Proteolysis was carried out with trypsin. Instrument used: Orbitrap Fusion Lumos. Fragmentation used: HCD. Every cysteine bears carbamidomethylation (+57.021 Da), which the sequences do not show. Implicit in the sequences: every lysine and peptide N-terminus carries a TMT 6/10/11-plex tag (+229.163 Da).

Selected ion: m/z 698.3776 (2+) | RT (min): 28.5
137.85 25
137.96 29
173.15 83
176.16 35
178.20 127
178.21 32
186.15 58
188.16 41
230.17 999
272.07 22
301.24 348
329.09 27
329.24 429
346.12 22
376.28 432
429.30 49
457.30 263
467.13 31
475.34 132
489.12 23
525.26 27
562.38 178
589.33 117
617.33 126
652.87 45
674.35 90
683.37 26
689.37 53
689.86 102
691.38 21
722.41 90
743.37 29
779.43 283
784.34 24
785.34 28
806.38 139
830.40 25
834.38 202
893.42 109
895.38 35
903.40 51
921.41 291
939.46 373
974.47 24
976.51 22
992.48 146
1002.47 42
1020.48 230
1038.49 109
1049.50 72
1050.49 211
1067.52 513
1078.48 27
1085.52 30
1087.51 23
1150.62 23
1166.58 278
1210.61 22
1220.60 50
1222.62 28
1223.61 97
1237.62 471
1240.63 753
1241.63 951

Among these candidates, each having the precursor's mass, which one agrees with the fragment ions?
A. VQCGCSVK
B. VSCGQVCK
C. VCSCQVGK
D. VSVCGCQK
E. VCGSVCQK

Selected: A, VQCGCSVK. b and y ion matches: 14 for A, 4 for B, 4 for C, 4 for D and 4 for E.

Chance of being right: 0.99
Ions assigned: {"230.17": "intact tag", "1067.52": "y7", "376.28": "y1", "329.24": "b1", "939.46": "y6", "301.24": "a1", "921.41": "b6", "779.43": "y5", "457.30": "b2", "1020.48": "b7", "1050.49": "y7-NH3", "834.38": "b5", "562.38": "y3", "992.48": "a7", "806.38": "a5", "475.34": "y2", "617.33": "b3", "589.33": "a3", "893.42": "a6", "689.86": "parent-NH3++", "674.35": "b4", "722.41": "y4", "1049.50": "y7-H2O", "689.37": "parent-H2O++", "903.40": "b6-H2O", "429.30": "a2", "1002.47": "b7-H2O", "525.26": "y7-H2O++", "346.12": "internal QCG"}